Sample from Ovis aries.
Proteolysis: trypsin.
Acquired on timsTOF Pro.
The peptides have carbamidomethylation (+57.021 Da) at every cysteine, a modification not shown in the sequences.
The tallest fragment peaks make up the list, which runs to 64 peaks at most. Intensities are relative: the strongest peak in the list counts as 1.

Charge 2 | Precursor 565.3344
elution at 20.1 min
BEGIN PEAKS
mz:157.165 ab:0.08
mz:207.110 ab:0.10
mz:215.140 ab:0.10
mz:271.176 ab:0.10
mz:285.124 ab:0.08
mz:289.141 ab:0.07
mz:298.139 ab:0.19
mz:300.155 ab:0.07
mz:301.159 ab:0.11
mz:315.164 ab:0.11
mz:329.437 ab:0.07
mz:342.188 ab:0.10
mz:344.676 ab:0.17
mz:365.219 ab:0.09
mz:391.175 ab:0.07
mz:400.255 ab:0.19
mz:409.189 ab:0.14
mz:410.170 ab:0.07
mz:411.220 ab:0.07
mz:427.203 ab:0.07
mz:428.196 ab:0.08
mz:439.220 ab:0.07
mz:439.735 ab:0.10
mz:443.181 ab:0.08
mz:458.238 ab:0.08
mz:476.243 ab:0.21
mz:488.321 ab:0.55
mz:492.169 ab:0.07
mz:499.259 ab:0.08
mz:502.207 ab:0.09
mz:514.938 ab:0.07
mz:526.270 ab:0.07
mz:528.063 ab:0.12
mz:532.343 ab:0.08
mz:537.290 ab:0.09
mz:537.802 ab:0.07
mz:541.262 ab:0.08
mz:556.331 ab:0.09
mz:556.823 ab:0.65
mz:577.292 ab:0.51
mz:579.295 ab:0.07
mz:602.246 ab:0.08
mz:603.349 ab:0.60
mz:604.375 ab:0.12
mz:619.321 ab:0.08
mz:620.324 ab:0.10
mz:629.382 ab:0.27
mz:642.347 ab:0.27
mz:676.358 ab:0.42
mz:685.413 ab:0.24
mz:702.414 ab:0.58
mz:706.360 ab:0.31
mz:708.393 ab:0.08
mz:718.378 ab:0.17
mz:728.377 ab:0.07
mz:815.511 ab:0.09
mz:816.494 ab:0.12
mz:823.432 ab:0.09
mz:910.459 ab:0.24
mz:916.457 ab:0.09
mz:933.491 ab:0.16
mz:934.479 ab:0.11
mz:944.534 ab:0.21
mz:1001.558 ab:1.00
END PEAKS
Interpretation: KGEIVDTVLR, 99%
Modifications: none | Formula: C49H88N14O16 | Calculated mass: 1128.6503 Da | Intensity explained: 42% | Bond coverage: 6 of 9 | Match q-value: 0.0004 | Measured neutral mass: 1128.654 Da | Stretches of unproven order: T7-R10
Matched peaks:
mz,ion
271.176,y2-NH3
298.139,b3-NH3
300.155,int(GEI)
315.164,b3
411.220,b4-NH3
488.321,y4
556.331,parent-H2O^2+
556.823,parent-NH3^2+
603.349,y5
642.347,b6
702.414,y6
815.511,y7
944.534,y8
1001.558,y9
Looks chimeric with: GYSFVTTAER/2 at m/z 565.78, with y5 577.292, y6 676.358, y7 823.432, y8 910.459